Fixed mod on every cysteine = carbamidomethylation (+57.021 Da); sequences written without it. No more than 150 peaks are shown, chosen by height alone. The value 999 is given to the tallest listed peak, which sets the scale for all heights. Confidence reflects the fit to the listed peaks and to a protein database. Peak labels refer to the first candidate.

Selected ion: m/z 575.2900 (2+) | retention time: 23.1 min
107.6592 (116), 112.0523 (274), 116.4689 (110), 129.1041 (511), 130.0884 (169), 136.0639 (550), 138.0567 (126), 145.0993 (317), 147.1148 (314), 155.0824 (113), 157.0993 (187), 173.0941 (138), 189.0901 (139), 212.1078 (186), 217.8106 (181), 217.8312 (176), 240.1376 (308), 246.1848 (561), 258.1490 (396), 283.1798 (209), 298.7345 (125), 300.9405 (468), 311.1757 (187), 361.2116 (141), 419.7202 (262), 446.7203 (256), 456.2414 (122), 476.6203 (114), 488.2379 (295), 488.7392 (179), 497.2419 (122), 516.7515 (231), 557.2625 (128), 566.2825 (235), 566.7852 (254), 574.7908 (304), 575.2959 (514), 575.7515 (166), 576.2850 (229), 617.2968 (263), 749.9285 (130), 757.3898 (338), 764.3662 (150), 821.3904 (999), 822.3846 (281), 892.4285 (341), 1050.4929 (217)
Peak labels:
  147.1148 y1
  246.1848 y2
  361.2116 y3
  764.3662 y7
  821.3904 y8
  892.4285 y9
  446.7203 y9++
  497.2419 y10++
  1050.4929 y11
  157.0993 b2
  258.1490 b3
  130.0884 y1-NH3
  757.3898 y8-CH4SO
  488.2379 y10-H2O++
  516.7515 y11-H2O++
  240.1376 b3-H2O
  311.1757 b4-H2O
  129.1041 a2
  566.2825 prec-H2O++
  566.7852 prec-NH3++
  145.0993 int. TA-CO
  155.0824 int. TA-H2O
  173.0941 int. TA
  488.7392 y10-H2O++ isotope
Match: VGTAGGM[Oxidation]QADVK, confident
PTMs: oxidation on M7
Elemental formula: C46H80N14O18S
Intensity explained: 57%
Bonds covered: 8 of 11
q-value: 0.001
Source protein: Purine nucleoside phosphorylase DeoD-type (deoD, A0AAW8RFZ7)
Protein's organism: Carnobacterium divergens
Measured neutral mass: 1148.565 Da
Residues whose order the peaks leave open: G6-A9

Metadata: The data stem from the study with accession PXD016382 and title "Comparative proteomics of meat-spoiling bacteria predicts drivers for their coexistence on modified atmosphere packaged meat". Sample conditions: material: bacterial cells; medium: meat simulation medium; time: exponential growth phase. The proteins underwent trypsin digestion. Mass spectrometer Q Exactive HF-X, fragmentation HCD.